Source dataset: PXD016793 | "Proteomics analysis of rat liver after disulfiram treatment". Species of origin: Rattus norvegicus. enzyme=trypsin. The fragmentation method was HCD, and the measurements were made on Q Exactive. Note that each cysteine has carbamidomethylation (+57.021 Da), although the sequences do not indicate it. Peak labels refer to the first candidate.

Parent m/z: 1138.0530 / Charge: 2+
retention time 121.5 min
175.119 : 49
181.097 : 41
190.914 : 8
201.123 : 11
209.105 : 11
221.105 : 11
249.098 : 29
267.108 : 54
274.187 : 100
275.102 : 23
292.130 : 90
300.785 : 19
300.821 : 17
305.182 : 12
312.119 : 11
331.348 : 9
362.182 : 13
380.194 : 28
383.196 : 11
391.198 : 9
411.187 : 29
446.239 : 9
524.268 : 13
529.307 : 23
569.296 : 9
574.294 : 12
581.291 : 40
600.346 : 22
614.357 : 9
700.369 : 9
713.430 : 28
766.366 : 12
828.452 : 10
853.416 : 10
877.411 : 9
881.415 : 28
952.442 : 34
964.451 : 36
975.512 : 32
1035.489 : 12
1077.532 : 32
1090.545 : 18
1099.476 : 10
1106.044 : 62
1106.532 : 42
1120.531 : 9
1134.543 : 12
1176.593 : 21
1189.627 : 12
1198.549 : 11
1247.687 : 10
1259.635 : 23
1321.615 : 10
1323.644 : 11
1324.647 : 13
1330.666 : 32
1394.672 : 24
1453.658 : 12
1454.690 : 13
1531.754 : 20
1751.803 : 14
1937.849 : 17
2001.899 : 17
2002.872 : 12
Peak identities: 175.119 (y1) | 274.187 (y2) | 446.239 (y4) | 574.294 (y5) | 877.411 (y8) | 964.451 (y9) | 1077.532 (y10) | 1176.593 (y11) | 1323.644 (y12) | 1394.672 (y13) | 1531.754 (y14) | 766.366 (y14++) | 1751.803 (y16) | 312.119 (b3) | 411.187 (b4) | 524.268 (b5) | 581.291 (b6) | 881.415 (b8) | 952.442 (b9) | 1099.476 (b10) | 1198.549 (b11) | 2001.899 (b19) | 1259.635 (y12-CH4SO) | 1330.666 (y13-CH4SO) | 1035.489 (b10-CH4SO) | 853.416 (a8) | 1106.044 (precursor-CH4SO++) | 1324.647 (y12 isotope)
Potential peptides:
1. (pyro)-QAEVLGYHAM(ox)VLSTAMQGDVR	high, 90%
PTMs: cyclisation to pyroglutamate on the N-terminus and oxidation on M10
Error: +6.2 ppm
Intensity explained: 50%
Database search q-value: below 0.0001